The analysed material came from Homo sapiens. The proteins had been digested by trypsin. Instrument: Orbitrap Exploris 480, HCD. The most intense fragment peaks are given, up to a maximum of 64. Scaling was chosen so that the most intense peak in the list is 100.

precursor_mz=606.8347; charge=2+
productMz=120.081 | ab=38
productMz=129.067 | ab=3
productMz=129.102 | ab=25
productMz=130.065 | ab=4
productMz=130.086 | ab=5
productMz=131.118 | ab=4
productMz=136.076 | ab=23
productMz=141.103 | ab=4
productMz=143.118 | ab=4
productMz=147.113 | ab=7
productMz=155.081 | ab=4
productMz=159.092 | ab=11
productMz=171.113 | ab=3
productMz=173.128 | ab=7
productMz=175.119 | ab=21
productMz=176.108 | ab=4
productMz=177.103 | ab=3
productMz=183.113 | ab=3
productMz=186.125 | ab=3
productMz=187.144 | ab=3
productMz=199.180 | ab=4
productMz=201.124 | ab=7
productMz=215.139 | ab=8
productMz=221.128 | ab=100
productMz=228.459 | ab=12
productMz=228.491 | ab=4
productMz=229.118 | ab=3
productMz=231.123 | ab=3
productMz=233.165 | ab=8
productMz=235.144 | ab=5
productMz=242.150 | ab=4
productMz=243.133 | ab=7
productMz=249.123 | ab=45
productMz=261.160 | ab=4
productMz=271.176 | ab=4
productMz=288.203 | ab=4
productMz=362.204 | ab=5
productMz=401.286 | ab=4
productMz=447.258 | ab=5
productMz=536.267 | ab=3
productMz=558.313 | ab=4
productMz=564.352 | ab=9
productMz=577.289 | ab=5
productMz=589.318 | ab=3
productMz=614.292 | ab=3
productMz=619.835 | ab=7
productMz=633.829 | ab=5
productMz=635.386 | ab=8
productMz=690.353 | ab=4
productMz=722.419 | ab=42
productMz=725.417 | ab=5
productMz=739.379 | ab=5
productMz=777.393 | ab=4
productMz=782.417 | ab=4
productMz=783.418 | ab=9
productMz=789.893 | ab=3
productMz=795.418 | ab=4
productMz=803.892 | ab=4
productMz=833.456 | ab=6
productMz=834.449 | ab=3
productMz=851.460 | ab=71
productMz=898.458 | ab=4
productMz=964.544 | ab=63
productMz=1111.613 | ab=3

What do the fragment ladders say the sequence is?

The uncharged mass of the precursor at m/z 606.8347 (2+) is 1211.655 Da.

Reading from the C-terminal end, the y series starts at water plus a proton (19.018):
y1 175.119: +156.101 = R
y2 288.203: +113.084 = L/I
y3 401.286: +113.083 = L/I
y4 564.352: +163.066 = Y
y5 635.386: +71.034 = A
y6 722.419: +87.033 = S
y7 851.460: +129.041 = E
y8 964.544: +113.084 = L/I
y9 1111.613: +147.069 = F
Delta (MH+ - last y): 101.05 = T

For the b series, read from the N-terminus and start from a proton (1.007):
b2 249.123: +248.116 = a gap, perhaps F + T
b3 362.204: +113.081 = L/I

The peptide assignment is TFIESAYLIR, for which the calculated mass is 1211.655 Da. Caveat: nothing in these steps tells L from I.

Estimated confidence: firm
Peak labels: 120.081 imm. F, 136.076 imm. Y, 175.119 y1, 215.139 internal IE-CO, 221.128 a2, 233.165 internal FI-CO, 243.133 internal IE, 249.123 b2, 261.160 internal FI, 271.176 y2-NH3, 288.203 y2, 362.204 b3, 401.286 y3, 564.352 y4, 635.386 y5, 722.419 y6, 833.456 y7-H2O, 851.460 y7, 964.544 y8, 1111.613 y9